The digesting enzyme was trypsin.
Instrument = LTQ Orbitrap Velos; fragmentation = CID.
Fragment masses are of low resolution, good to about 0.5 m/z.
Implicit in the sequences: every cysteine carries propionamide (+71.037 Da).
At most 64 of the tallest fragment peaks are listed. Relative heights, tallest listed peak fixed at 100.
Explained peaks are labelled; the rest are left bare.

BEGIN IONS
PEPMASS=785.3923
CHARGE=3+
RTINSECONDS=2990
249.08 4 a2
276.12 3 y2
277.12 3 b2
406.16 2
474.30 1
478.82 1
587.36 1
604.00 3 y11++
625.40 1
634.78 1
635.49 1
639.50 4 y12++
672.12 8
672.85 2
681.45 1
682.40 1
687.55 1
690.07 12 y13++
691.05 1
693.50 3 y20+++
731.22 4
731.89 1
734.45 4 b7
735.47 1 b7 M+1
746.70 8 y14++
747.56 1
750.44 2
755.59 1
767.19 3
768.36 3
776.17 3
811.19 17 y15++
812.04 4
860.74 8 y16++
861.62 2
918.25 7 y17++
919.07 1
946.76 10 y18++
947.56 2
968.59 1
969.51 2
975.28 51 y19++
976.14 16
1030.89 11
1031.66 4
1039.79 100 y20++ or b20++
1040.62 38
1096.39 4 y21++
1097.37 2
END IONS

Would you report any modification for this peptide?
No reportable modification.

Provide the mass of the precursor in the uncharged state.
Computed: 2353.155 Da. Method: (m/z − 1.00728) × 3.

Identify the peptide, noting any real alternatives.
YLEGGDVEITASYPAGAIRDTR (near certain)